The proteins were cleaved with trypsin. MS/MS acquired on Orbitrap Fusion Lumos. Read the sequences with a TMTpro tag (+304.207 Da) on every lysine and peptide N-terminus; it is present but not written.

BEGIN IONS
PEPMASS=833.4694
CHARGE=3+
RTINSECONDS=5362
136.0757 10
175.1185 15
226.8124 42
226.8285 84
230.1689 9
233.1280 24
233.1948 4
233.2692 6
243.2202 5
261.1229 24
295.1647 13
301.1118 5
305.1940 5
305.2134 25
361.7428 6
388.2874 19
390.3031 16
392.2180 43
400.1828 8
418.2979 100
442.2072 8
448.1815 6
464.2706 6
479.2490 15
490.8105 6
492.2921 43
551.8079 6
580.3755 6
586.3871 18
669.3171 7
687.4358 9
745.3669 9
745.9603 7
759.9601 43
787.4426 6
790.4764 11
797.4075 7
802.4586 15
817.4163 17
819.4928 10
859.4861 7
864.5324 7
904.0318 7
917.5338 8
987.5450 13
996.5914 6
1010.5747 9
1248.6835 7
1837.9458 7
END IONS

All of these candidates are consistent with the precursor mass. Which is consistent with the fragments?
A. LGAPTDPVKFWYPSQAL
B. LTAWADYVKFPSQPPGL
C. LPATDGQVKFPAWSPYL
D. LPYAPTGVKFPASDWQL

C.

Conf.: near certain
Ion assignments:
mz,ion
295.16,y2
392.22,y3
479.25,y4
418.30,b1
586.39,b3
687.44,b4
802.46,b5
859.49,b6
987.55,b7
759.96,b9^2
917.53,b12^2
1010.57,b13^2
390.30,a1
233.13,internal PY-CO
261.12,internal PY
301.11,internal DGQ
400.18,internal DGQV
442.21,internal PAWS
580.38,internal KF
136.08,immonium Y
305.21,whole tag